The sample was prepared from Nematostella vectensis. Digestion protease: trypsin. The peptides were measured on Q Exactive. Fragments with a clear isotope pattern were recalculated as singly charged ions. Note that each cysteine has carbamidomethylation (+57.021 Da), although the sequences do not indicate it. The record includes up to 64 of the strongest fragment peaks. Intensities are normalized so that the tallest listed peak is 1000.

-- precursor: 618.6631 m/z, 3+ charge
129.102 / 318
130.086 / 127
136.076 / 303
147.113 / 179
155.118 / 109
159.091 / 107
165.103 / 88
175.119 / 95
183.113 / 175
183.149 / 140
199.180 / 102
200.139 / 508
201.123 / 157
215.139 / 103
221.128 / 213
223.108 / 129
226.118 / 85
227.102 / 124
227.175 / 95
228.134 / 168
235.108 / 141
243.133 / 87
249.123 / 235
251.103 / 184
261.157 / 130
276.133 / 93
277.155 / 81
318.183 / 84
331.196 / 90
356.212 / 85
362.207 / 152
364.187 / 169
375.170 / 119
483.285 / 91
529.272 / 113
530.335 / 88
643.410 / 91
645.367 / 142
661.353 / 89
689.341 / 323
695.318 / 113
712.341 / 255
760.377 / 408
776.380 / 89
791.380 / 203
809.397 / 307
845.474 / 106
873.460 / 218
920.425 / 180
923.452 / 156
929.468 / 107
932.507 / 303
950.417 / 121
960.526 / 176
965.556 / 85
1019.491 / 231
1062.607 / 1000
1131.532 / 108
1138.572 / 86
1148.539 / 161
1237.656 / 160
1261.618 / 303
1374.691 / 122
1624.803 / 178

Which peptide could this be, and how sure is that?
1) QVHAFEPLSSDLAQIAK [0.99]

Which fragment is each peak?
129.102 = y(1)-H2O; 130.086 = y(1)-NH3; 147.113 = y(1); 200.139 = a(2); 201.123 = y(2)-NH3; 228.134 = b(2); 530.335 = y(5); 643.410 = y(6); 689.341 = b(13)-H2O(2+); 695.318 = b(6)-NH3; 712.341 = b(6); 791.380 = b(7)-H2O; 809.397 = b(7); 845.474 = y(8); 932.507 = y(9)